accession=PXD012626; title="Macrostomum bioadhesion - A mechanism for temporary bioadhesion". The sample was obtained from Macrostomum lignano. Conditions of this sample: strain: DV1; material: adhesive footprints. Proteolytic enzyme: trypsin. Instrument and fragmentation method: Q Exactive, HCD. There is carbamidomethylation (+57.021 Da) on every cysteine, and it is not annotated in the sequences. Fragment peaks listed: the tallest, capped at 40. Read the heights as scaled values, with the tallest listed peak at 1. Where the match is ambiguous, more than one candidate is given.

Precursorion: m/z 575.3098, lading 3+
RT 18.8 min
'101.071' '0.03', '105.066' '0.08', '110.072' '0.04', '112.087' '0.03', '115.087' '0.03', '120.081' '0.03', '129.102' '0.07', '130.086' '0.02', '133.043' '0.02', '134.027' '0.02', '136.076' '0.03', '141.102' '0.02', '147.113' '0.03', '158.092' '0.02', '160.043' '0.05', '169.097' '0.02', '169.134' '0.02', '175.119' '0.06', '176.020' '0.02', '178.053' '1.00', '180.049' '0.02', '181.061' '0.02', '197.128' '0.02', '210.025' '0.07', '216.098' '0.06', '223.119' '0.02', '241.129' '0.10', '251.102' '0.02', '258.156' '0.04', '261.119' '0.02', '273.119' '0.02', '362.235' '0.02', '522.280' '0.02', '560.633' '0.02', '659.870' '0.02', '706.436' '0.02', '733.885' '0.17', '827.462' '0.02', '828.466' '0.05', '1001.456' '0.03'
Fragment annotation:
y1	175.119
y10	1001.456
y14^2	733.885
b2	258.156
b6^2	362.235
b13^2	659.870
y1-NH3	158.092
b2-NH3	241.129
b6-NH3	706.436
imm(Q)	101.071
imm(R-NH3)	112.087
imm(C(cam))	133.043
Rank 1: TRPVLRPAANGGQACR (prob. 0.90)
Modified residues: only the fixed ones
Molecular formula: C70H122N28O21S
Calculated mass: 1722.9060 Da
Precursor mass error: +0.9 ppm
Intensity explained: 23%
Backbone bonds with an ion: 4 of 15
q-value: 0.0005
Precursor neutral mass: 1722.908 Da
Order not fixed by the main ion series: T1-R2, P3-R6, P7-Q13, A14-C15